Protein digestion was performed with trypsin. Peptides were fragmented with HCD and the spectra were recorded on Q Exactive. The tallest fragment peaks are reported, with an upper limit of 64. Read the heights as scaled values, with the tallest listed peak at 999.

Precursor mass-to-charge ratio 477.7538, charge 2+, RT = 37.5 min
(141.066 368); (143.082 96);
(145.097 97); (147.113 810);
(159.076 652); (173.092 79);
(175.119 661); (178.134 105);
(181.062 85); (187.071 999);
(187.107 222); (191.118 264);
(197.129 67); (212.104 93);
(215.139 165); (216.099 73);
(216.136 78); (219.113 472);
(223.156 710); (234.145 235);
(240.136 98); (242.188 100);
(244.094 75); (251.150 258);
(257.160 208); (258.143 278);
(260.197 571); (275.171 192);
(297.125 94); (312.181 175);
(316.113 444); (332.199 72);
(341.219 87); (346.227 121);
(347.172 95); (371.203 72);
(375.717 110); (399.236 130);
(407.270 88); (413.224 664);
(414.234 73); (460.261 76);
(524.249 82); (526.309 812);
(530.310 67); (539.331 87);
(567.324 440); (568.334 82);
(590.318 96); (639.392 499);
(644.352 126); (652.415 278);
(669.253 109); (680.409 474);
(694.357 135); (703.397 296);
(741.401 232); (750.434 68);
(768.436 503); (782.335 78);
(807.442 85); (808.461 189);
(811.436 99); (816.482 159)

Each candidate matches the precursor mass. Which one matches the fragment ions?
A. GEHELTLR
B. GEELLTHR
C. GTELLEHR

Candidate B. Ion types: b and y; matched: 3 for A, 8 for B and 3 for C.

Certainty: 99%
Fragment assignments:
- a2, 159.076
- y1, 175.119
- b2, 187.071
- y2, 312.181
- b3, 316.113
- y6-H2O++, 375.717
- y3, 413.224
- y4, 526.309
- y5, 639.392
- y6, 768.436